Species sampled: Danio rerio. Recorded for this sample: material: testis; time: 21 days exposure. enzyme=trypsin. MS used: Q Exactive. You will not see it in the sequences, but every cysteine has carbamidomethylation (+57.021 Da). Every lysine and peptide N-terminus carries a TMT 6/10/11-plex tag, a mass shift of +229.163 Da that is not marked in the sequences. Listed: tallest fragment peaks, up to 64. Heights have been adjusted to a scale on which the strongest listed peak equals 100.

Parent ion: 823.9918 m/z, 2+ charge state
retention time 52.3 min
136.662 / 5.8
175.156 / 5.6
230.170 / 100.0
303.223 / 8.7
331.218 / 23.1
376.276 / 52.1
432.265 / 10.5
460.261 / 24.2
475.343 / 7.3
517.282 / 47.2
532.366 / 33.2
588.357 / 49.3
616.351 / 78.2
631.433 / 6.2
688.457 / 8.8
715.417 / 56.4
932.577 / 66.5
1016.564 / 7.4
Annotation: y(1) +K (376.276); y(2) +V (475.343); y(3) +G (532.366); y(4) +V (631.433); y(5) +G (688.457); y(7) +PF (932.577); b(1) +T (331.218); b(2) +E (460.261); b(3) +G (517.282); b(4) +V (616.351); b(5) +V (715.417); b(8) +PFG (1016.564); a(1) (303.223); a(2) (432.265); a(4) (588.357); cleaved tag (230.170)
Rank 1: TEGVVPFGVGVK (0.99)
Modifications: only the fixed ones; Chemical formula: C71[13C]8H129N15[15N]2O20; Calculated mass: 1645.9809 Da; Explained intensity: 98%; Backbone bonds with an ion: 10 of 11; Order not fixed by the main ion series: P6-F7